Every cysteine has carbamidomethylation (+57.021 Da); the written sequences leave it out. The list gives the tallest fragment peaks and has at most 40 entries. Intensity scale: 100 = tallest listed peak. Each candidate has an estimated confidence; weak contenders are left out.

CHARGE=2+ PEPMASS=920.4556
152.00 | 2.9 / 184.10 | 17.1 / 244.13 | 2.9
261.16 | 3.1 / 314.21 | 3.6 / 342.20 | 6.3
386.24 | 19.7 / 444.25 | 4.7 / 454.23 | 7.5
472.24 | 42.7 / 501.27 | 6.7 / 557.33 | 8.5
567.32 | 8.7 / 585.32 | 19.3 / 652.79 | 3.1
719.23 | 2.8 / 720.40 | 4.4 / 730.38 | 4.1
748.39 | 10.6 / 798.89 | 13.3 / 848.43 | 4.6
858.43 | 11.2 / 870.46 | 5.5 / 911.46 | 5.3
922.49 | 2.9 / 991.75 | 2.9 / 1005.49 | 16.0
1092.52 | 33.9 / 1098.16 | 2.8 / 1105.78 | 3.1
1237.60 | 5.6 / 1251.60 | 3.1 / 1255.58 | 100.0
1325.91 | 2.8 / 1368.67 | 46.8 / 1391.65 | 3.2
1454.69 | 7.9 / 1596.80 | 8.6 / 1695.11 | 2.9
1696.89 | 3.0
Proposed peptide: SGVK[Succinyl]IYSFDELDPAAK (prob. 99%)
Formula: C83H126N18O29 | Calculated mass: 1838.8938 Da | Cleavages seen: 9 of 15 | Protein match: Succinate--CoA ligase [ADP-forming] subunit beta, mitochondrial (LSC2, P53312) | Residues: 404-419 | Organism: Saccharomyces cerevisiae
Labelled peaks: b3 = 244.13, int(K[Succinyl]I-28) = 314.21, int(K[Succinyl]I) = 342.20, y4 = 386.24, a4 = 444.25, b4-18 = 454.23, b4 = 472.24, y5 = 501.27, a5 = 557.33, b5-18 = 567.32, b5 = 585.32, b6-18 = 730.38, b6 = 748.39, y13(2+) = 798.89, y14(2+) = 848.43, y8 = 858.43, y9 = 1005.49, y10 = 1092.52, y11 = 1255.58, y12 = 1368.67, b12 = 1454.69, y13 = 1596.80

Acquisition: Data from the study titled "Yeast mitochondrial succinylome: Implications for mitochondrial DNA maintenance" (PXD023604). Species sampled: Saccharomyces cerevisiae. Sample details: material: mitochondria (mitoplasts); genotype: wild type; extract: anti-succinyllysine enrichment. Proteolysis was carried out with trypsin. Fragmentation was carried out by HCD, with LTQ Orbitrap Elite as the instrument.